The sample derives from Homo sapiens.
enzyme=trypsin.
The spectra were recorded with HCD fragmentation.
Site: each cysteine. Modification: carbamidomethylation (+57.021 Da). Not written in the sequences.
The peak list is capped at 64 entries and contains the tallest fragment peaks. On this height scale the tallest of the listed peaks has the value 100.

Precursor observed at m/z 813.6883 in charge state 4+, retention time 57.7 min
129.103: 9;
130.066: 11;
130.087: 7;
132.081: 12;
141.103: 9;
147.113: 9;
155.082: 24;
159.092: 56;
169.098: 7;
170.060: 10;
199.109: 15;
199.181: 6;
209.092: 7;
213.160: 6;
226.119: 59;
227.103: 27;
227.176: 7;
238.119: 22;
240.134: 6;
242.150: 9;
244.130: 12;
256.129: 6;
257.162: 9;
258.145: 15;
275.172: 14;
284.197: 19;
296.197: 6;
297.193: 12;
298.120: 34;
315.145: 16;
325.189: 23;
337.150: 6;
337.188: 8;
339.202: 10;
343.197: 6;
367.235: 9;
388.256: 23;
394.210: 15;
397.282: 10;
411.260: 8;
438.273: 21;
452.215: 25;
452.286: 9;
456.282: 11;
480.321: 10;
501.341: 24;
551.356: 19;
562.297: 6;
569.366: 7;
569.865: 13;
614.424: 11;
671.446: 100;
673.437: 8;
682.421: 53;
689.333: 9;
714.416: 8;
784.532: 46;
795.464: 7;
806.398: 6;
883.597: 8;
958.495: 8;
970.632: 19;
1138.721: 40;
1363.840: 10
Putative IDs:
  AATVLLYDEATAEWQPEPGAPASVLGLLLQK (confidence 0.99)
Monoisotopic mass: 3250.7125 Da
Share of listed intensity explained: 84%
Bonds covered: 16 of 30
Order not shown by the fragments: A1-T3, Y7-Q15, P16-E17, P18-A20, P21-A22
Fragment matches:
129.103: 9 = y1-H2O;
130.066: 11 = ?;
130.087: 7 = y1-NH3;
132.081: 12 = ?;
141.103: 9 = int AP-CO;
147.113: 9 = y1;
155.082: 24 = int PG;
159.092: 56 = imm. W;
169.098: 7 = int AP;
170.060: 10 = ?;
199.109: 15 = int PE-CO;
199.181: 6 = int LL-CO;
209.092: 7 = int PE-H2O;
213.160: 6 = int VL;
226.119: 59 = b3-H2O;
227.103: 27 = int PE;
227.176: 7 = int LL;
238.119: 22 = int PAS-H2O;
240.134: 6 = int APA;
242.150: 9 = int LQ;
244.130: 12 = b3;
256.129: 6 = int PAS;
257.162: 9 = y2-H2O;
258.145: 15 = y2-NH3;
275.172: 14 = y2;
284.197: 19 = int LGL;
296.197: 6 = ?;
297.193: 12 = ?;
298.120: 34 = ?;
315.145: 16 = int WQ;
325.189: 23 = b4-H2O;
337.150: 6 = ?;
337.188: 8 = ?;
339.202: 10 = ?;
343.197: 6 = b4;
367.235: 9 = ?;
388.256: 23 = y3;
394.210: 15 = int PGAPA;
397.282: 10 = int LGLL;
411.260: 8 = ?;
438.273: 21 = b5-H2O;
452.215: 25 = int QPEP;
452.286: 9 = ?;
456.282: 11 = b5;
480.321: 10 = ?;
501.341: 24 = y4;
551.356: 19 = b6-H2O;
562.297: 6 = ?;
569.366: 7 = b6;
569.865: 13 = y11^2+;
614.424: 11 = y5;
671.446: 100 = y6;
673.437: 8 = ?;
682.421: 53 = y14^2+;
689.333: 9 = ?;
714.416: 8 = b7-H2O;
784.532: 46 = y7;
795.464: 7 = y16^2+;
806.398: 6 = ?;
883.597: 8 = y8;
958.495: 8 = b9-H2O;
970.632: 19 = y9;
1138.721: 40 = y11;
1363.840: 10 = y14